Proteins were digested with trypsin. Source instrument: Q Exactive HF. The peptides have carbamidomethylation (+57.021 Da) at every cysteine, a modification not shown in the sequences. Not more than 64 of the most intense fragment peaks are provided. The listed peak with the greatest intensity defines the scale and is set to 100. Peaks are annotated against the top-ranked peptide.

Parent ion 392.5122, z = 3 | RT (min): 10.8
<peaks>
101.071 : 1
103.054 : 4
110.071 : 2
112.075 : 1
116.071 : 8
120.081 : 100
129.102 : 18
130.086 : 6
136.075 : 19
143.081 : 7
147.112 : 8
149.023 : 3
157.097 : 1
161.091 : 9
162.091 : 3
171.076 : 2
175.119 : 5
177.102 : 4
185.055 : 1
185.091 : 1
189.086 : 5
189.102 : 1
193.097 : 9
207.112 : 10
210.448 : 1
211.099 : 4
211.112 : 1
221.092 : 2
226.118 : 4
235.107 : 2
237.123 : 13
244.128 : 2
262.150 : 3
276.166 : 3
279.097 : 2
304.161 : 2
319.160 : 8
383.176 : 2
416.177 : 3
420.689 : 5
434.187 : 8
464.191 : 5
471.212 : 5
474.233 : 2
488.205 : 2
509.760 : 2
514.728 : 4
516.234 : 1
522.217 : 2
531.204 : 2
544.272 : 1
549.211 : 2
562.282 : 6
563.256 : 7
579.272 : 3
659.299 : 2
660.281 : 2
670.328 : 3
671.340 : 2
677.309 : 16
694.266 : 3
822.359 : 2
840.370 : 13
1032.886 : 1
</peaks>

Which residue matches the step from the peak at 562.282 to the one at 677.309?
It works out to 115.027, which fits aspartate (D) (residue mass 115.027).

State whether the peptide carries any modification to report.
No, none.

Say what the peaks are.
120.081 Imm-F, 129.102 y1-H2O, 130.086 y1-NH3, 136.075 Imm-Y, 147.112 y1, 161.091 ST-CO internal, 171.076 ST-H2O internal, 189.086 ST internal, 207.112 a2, 235.107 b2, 244.128 y2-H2O, 279.097 YD internal, 319.160 y3, 416.177 y4-H2O, 420.689 y7²⁺, 434.187 y4, 471.212 y8²⁺, 514.728 y9²⁺, 522.217 YDKD internal, 544.272 y5-H2O, 562.282 y5, 659.299 y6-H2O, 660.281 y6-NH3, 677.309 y6, 822.359 y7-H2O, 840.370 y7

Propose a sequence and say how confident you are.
{"FSTYDKDGDK": 0.99}

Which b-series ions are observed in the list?
b2.

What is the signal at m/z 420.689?
That's y7²⁺ at m/z 420.689, in other words the last 7 residues (YDKDGDK), charge 2+.

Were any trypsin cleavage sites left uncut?
1, located after K6.